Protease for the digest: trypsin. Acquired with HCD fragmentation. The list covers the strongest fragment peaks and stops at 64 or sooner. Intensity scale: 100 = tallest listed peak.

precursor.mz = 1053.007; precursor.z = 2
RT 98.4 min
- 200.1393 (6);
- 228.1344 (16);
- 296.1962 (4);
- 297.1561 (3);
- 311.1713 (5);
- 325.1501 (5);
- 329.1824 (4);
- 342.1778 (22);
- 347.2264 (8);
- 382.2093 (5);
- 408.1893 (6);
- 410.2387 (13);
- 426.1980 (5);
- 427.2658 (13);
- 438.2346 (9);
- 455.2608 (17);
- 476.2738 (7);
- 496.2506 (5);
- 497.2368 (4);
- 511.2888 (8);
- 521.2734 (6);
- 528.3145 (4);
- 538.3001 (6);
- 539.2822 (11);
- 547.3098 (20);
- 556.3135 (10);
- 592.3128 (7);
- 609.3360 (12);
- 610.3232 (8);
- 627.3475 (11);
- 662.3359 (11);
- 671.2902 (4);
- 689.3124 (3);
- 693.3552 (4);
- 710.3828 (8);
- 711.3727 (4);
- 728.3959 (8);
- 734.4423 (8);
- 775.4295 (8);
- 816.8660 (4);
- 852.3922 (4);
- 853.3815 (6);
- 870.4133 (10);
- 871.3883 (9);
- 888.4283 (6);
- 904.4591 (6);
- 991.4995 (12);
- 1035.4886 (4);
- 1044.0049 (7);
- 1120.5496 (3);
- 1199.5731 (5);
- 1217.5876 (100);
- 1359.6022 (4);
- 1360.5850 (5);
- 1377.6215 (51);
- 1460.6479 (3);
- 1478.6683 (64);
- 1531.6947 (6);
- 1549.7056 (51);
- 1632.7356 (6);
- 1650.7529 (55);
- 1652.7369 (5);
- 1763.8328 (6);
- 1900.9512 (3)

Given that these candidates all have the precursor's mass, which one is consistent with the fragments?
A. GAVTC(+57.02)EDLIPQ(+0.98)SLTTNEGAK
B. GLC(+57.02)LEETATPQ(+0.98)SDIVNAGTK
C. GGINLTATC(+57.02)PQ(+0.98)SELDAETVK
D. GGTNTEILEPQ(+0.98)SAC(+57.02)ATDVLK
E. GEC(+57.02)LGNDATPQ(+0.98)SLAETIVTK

Selected: C, GGINLTATC(+57.02)PQ(+0.98)SELDAETVK.

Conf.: 99%
Peak labels: a_3 (200.1393), b_3 (228.1344), internal NLT-H2O (311.1713), b_4-NH3 (325.1501), internal NLT (329.1824), b_4 (342.1778), y_3 (347.2264), a_5 (427.2658), b_5-NH3 (438.2346), b_5 (455.2608), y_4 (476.2738), a_6 (528.3145), b_6-H2O (538.3001), b_6-NH3 (539.2822), y_5 (547.3098), b_6 (556.3135), b_7-H2O (609.3360), b_7-NH3 (610.3232), b_7 (627.3475), y_6 (662.3359), internal PQ(+0.98)SELD (671.2902), y_12++ (689.3124), b_8-H2O (710.3828), b_8-NH3 (711.3727), b_8 (728.3959), y_7 (775.4295), y_15-H2O++ (816.8660), b_9-H2O (870.4133), b_9-NH3 (871.3883), b_9 (888.4283), y_8 (904.4591), y_9 (991.4995), prec-H2O++ (1044.0049), y_10 (1120.5496), y_11-H2O (1199.5731), y_11 (1217.5876), y_12-H2O (1359.6022), y_12-NH3 (1360.5850), y_12 (1377.6215), y_13-H2O (1460.6479), y_13 (1478.6683), y_14-H2O (1531.6947), y_14 (1549.7056), y_15-H2O (1632.7356), y_15 (1650.7529), y_16 (1763.8328)